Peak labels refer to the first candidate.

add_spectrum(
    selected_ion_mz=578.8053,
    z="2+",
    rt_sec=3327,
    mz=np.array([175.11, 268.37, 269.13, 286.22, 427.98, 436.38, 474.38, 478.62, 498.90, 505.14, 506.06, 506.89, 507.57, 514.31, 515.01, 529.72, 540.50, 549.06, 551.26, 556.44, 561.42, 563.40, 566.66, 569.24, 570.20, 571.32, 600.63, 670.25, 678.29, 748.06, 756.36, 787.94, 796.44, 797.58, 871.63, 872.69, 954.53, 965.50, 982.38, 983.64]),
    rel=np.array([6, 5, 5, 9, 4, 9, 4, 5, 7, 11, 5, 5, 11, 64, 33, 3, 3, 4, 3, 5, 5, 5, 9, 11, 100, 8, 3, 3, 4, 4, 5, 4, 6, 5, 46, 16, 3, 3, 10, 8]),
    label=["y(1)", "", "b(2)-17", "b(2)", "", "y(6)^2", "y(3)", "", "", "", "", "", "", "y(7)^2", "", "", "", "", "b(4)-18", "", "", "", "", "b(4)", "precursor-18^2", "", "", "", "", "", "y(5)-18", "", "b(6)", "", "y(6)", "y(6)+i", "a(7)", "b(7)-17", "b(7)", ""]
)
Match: ERPWNIWR, 99%
Formula: C54H77N17O12
Mass error: +2.0 ppm
Cleavages seen: 6 of 7
From protein: Sedoheptulose 1,7-bisphosphatase (SHB17, P36136)
Location: 125-132
Species: Saccharomyces cerevisiae
Measured neutral mass: 1155.596 Da
Residues the ladder does not order: P3-W4

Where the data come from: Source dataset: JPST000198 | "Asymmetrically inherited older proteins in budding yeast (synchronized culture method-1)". Biological source: Saccharomyces cerevisiae. The sample: material: daughter cells; treatment: alpha-factor synchronization; time: one cell cycle after G1 release; fraction: fraction 22. The digest was prepared with trypsin. MS used: LTQ Orbitrap. Low-resolution MS/MS; allow 0.5 m/z on fragment masses.